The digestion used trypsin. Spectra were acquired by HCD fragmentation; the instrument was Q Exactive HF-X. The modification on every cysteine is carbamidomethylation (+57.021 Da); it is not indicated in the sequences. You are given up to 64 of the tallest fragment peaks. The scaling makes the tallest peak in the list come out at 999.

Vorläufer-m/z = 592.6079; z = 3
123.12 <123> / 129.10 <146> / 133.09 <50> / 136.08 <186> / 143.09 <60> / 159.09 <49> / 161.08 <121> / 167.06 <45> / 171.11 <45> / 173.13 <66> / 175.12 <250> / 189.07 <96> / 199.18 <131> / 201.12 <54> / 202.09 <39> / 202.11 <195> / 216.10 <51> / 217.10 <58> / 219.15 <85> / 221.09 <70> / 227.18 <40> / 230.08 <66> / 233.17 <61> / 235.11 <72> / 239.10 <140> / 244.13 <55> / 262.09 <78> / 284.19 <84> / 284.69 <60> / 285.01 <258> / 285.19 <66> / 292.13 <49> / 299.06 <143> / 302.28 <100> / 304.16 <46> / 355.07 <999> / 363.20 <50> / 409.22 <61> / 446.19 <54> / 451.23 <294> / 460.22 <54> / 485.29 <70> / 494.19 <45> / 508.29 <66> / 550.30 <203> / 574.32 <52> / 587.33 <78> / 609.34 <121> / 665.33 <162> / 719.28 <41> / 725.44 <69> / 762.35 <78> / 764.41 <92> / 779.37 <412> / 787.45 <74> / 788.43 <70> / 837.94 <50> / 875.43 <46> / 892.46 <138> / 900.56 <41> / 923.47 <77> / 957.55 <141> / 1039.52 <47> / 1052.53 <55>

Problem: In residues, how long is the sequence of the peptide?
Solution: 15 amino acid residues.

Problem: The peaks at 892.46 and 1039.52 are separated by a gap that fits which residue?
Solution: Difference 147.06, in line with phenylalanine (F) (residue mass 147.07).

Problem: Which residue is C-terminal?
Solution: Arginine, R.

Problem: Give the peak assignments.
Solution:
- 175.12: y1
- 304.16: y2
- 451.23: y3
- 550.30: y4
- 665.33: y5
- 779.37: y6
- 892.46: y7
- 1039.52: y8
- 189.07: b2
- 762.35: y6-NH3
- 875.43: y7-NH3
- 719.28: b7-H2O
- 161.08: a2

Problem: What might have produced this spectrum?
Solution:
- GMSIM(+15.99)NSFINDVFER (0.90)
- GM(+15.99)SIMNSFINDVFER (0.05)
Likely interfering peptide: VFYRDIEQLTVYAR (3+, m/z 591.65): y3 409.22, y4 508.29, y5 609.34, b7 923.47